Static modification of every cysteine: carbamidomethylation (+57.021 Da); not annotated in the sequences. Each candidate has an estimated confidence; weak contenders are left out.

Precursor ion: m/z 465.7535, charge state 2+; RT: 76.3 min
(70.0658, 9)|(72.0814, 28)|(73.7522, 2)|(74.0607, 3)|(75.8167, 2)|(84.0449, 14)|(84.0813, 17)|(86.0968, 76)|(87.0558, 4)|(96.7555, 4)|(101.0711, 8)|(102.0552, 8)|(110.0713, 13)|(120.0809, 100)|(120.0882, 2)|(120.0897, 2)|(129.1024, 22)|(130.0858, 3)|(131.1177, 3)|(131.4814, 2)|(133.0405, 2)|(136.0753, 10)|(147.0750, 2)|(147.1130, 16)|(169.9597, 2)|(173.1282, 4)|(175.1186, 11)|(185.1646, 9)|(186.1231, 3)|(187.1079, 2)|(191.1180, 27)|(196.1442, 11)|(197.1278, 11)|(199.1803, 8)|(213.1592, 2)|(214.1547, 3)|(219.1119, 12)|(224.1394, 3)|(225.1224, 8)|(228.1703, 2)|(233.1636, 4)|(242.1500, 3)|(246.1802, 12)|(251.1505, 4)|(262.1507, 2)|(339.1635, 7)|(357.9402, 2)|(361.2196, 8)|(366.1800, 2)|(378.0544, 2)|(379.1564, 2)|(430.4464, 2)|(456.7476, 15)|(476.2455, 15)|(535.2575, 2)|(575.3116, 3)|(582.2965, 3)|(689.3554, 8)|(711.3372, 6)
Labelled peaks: 86.10 is imm(L/I); 72.08 is imm(V); 476.25 is y4; 456.75 is p-H2O²⁺; 84.04 is imm(Q-NH3); 175.12 is y1; 361.22 is y3; 689.36 is y6; 225.12 is b2-NH3; 101.07 is a1; 339.16 is b3-NH3; 87.06 is imm(N); 214.15 is a2; 242.15 is b2; 224.14 is b2-H2O; 575.31 is y5; 262.15 is y2
Sequence: QLNVDVSR
Estimated probability: 0.99
Modified residues: none
Chemical formula: C38H67N13O14
Precursor mass error: -0.6 ppm
Bonds covered: 6 of 7
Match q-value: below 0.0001
Source protein: Methionine adenosyltransferase 2 subunit beta (TRIADDRAFT_25402, B3RYK5)
Location: 85-92
Observed mass: 929.492 Da
Stretches of unproven order: Q1-L2

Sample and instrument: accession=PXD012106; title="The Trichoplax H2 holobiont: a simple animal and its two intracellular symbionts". The sample analysed here came from Trichoplax sp. H2. Recorded for this sample: material: whole animals. The protease used was trypsin. The mass spectrometer used was Q Exactive, with HCD as the fragmentation method.